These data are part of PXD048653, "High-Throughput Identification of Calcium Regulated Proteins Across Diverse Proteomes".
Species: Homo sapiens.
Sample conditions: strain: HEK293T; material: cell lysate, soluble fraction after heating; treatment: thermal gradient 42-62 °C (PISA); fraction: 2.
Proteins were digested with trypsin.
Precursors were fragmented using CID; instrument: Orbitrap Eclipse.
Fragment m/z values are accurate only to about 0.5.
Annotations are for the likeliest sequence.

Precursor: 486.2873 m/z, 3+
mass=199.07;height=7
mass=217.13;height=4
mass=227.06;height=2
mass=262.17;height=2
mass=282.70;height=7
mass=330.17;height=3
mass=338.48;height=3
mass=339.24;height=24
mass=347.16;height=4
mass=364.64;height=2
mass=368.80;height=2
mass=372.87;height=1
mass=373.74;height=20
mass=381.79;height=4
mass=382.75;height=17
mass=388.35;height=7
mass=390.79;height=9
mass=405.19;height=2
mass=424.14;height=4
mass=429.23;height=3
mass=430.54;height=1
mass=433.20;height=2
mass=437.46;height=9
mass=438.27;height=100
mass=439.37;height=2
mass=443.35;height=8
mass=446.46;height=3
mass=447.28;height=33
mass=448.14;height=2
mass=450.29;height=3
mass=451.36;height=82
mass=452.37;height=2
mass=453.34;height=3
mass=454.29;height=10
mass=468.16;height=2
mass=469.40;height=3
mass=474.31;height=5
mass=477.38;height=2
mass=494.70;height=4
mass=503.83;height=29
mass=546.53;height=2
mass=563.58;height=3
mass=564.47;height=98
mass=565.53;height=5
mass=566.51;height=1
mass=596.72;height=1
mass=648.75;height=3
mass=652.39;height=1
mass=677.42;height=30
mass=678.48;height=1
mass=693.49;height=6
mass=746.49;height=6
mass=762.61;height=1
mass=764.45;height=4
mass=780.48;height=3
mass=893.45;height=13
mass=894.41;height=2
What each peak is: 451.36 y1 +K(tmtpro), 564.47 y2 +L, 282.70 y2²⁺, 693.49 y3 +E, 780.48 y4 +S, 390.79 y4²⁺, 443.35 y6³⁺ +DK(tmtpro), 677.42 b3 +(ac)-SDK(tmtpro), 339.24 b3²⁺, 764.45 b4 +S, 382.75 b4²⁺, 893.45 b5 +E, 447.28 b5²⁺, 503.83 b6²⁺ +L, 381.79 y4-H2O²⁺, 746.49 b4-H2O, 373.74 b4-H2O²⁺, 438.27 b5-H2O²⁺, 217.13 a2, 452.37 y1 iso1, 565.53 y2 iso1, 678.48 b3 iso1, 894.41 b5 iso1
Peptide matches:
  (ac)-SDK(tmtpro)SELK(tmtpro), strong, 95%
Modifications: acetylation on the N-terminus, a TMTpro tag on K3 and a TMTpro tag on K7 | Chemical formula: C51[13C]14H111N11[15N]4O21 | Precursor mass error: -2.0 ppm | Backbone bonds with an ion: 5 of 6 | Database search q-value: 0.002 | Neutral mass: 1455.840 Da | Stretches of unproven order: D2-K3